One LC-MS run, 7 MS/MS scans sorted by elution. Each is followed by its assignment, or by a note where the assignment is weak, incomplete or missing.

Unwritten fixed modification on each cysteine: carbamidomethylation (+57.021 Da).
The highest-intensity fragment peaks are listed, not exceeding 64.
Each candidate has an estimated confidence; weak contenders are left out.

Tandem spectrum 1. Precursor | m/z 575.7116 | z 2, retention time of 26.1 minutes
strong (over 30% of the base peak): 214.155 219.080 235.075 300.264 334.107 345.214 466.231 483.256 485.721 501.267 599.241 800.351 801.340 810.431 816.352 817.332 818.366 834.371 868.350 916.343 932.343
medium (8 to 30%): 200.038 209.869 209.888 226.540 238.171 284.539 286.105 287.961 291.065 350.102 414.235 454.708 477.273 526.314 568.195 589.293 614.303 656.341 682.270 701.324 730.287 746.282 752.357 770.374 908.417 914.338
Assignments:
345.214 → y3
599.241 → y5
746.282 → y6
932.343 → y8
219.080 → b2
334.107 → b3
414.235 → y4-H3PO4
501.267 → y5-H3PO4
834.371 → y8-H3PO4
868.350 → y8-CH4SO
914.338 → y8-H2O
Possible peptides:
1) SMDAM[+15.9949]SS[+79.9663]PTK 90%
2) SMDAM[+15.9949]S[+79.9663]SPTK 5%
Localization is not certain.
Modifications: oxidation on M5 and phosphorylation on S7
Monoisotopic mass: 1149.4083 Da

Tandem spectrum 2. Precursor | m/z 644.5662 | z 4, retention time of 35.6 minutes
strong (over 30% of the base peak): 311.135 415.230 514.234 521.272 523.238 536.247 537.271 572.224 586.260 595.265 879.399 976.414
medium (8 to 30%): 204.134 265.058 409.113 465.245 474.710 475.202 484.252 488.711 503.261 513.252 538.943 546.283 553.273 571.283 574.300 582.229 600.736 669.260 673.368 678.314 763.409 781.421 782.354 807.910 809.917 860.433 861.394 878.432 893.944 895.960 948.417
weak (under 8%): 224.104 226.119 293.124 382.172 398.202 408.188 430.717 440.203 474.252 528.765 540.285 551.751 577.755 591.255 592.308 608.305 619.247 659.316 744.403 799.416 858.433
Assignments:
807.910 → y13^2+
538.943 → y13^3+
858.433 → y14^2+
893.944 → y15^2+
382.172 → b4-H3PO4
592.308 → b6-H3PO4
Possible peptides:
1) SS[+79.9663]PQPLVATPSQHHQQQQQQIK 35%
2) S[+79.9663]SPQPLVATPSQHHQQQQQQIK 25%
Localization is not certain.

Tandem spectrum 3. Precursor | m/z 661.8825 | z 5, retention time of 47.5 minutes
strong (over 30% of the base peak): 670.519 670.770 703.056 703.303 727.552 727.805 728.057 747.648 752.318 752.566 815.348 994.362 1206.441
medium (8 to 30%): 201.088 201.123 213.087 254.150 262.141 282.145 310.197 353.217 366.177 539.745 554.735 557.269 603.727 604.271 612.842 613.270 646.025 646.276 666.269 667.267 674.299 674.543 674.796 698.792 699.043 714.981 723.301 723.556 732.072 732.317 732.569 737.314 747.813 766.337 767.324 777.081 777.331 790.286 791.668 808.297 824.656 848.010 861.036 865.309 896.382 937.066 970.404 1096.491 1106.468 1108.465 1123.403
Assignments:
262.141 → y2
557.269 → y5
737.314 → y13^2+
747.648 → y19^3+
848.010 → y22^3+
201.088 → b2
1096.491 → y10-H2O
613.270 → y11-H2O^2+
282.145 → b3-H2O
Possible peptides:
1) EAVVDLHADDS[+79.9663]RISEDETERNGDDGTHDK 35%
2) EAVVDLHADDSRIS[+79.9663]EDETERNGDDGTHDK 25%
Localization is not certain.

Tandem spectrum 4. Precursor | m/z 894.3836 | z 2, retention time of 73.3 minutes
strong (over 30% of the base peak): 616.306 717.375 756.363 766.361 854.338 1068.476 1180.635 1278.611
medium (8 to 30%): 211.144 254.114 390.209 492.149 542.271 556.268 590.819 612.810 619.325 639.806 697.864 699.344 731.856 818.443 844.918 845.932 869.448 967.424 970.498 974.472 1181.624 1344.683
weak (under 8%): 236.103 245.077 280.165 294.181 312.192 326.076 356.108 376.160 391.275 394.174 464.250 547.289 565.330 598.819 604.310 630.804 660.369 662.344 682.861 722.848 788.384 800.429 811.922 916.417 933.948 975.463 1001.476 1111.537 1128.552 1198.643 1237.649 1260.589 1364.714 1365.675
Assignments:
390.209 → y3
616.306 → y5
854.338 → y7
967.424 → y8
1068.476 → y9
1278.611 → y11
639.806 → y11^2+
731.856 → y13^2+
326.076 → b3
699.344 → y6-H3PO4
756.363 → y7-H3PO4
869.448 → y8-H3PO4
970.498 → y9-H3PO4
1180.635 → y11-H3PO4
1260.589 → y11-H2O
590.819 → y11-H3PO4^2+
630.804 → y11-H2O^2+
1364.714 → y13-H3PO4
682.861 → y13-H3PO4^2+
722.848 → y13-H2O^2+
766.361 → y14-H3PO4^2+
492.149 → b5-H2O
916.417 → b9-H2O
211.144 → int(PL)
294.181 → int(PLT-H2O)
312.192 → int(PLT)
Possible peptides:
1) ASS[+79.9663]PSPLTIGT[+79.9663]PESQR 95%
Modifications: phosphorylation on S3 and phosphorylation on T11
Monoisotopic mass: 1786.7540 Da

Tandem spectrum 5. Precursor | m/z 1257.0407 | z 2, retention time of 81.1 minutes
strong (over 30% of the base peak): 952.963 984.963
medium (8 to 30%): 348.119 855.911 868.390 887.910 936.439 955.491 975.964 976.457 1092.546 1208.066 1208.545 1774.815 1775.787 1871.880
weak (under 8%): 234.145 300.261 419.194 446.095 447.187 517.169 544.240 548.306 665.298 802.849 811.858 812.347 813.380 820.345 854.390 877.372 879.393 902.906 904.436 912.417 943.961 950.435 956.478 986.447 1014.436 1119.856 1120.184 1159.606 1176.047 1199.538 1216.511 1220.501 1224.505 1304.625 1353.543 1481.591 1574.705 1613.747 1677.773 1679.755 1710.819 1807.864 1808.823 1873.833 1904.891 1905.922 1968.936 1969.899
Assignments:
234.145 → y2
548.306 → y5
955.491 → y8
1092.546 → y9
1304.625 → y11
1677.773 → y14
1774.815 → y15
887.910 → y15^2+
1871.880 → y16
936.439 → y16^2+
1968.936 → y17
984.963 → y17^2+
446.095 → b3
1710.819 → y15-CH4SO
855.911 → y15-CH4SO^2+
879.393 → y15-NH3^2+
1807.864 → y16-CH4SO
904.436 → y16-CH4SO^2+
952.963 → y17-CH4SO^2+
975.964 → y17-H2O^2+
976.457 → y17-NH3^2+
348.119 → b3-H3PO4
447.187 → b4-H3PO4
544.240 → b5-H3PO4
1208.545 → b11-H3PO4
1208.066 → precursor-H3PO4^2+
665.298 → int(PPPPM[+15.9949]E)
Possible peptides:
1) S[+79.9663]YDVPPPPM[+15.9949]EPDHPFYSNISK 99%
Modifications: phosphorylation on S1 and oxidation on M9
Monoisotopic mass: 2512.0658 Da

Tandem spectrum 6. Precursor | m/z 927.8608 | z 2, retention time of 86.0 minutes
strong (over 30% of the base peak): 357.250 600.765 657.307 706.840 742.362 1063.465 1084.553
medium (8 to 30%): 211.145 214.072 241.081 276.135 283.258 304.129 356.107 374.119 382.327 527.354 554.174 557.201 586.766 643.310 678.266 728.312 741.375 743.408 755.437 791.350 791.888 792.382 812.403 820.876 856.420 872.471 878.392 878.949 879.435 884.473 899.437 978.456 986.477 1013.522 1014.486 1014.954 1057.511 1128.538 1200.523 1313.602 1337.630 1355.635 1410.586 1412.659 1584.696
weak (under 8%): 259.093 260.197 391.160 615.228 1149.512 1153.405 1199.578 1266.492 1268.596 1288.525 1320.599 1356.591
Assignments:
260.197 → y2
357.250 → y3
527.354 → y5
872.471 → y8
1084.553 → y10
1199.578 → y11
1268.596 → y12-H3PO4
1355.635 → y13-H3PO4
304.129 → b3-H3PO4
391.160 → b4-H3PO4
615.228 → int(PDESEG)
Possible peptides:
1) S[+79.9663]SFSS[+79.9663]DPDESEGIPLK 75%
2) SS[+79.9663]FSS[+79.9663]DPDESEGIPLK 20%
Localization is not certain.

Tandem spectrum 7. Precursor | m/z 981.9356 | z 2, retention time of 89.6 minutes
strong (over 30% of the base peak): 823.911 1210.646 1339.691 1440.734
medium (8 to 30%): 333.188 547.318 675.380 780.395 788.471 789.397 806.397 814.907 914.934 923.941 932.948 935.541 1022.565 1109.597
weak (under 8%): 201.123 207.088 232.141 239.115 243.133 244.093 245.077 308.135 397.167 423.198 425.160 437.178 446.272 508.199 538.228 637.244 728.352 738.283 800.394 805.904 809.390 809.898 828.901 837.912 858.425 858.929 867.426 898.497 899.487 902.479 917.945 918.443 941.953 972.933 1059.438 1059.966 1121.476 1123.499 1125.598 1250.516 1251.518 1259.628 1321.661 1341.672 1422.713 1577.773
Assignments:
232.141 → y2
333.188 → y3
446.272 → y4
547.318 → y5
675.380 → y6
788.471 → y7
1022.565 → y9
1109.597 → y10
1210.646 → y11
1339.691 → y12
1440.734 → y13
789.397 → y14^2+
1422.713 → y13-H2O
780.395 → y14-H2O^2+
823.911 → y15-H3PO4^2+
867.426 → y16-H3PO4^2+
425.160 → b4-H3PO4
932.948 → precursor-H3PO4^2+
972.933 → precursor-H2O^2+
239.115 → int(HT)
Possible peptides:
1) MSS[+79.9663]HTETSSFLQTLTGR 65%
2) MS[+79.9663]SHTETSSFLQTLTGR 35%
Localization is not certain.

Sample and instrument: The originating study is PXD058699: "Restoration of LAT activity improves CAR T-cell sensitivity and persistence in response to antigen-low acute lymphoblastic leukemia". Sample: Homo sapiens. Sample conditions: strain: Jurkat (CD22BBz CAR clone) co-incubated with NALM6; material: cells; time: 15 min co-incubation; extract: phosphopeptides (TiO2 and Fe-NTA enrichment); fraction: high pH fraction 5. Digestion of the proteins employed trypsin. Acquisition details: instrument Q Exactive HF-X, fragmentation HCD.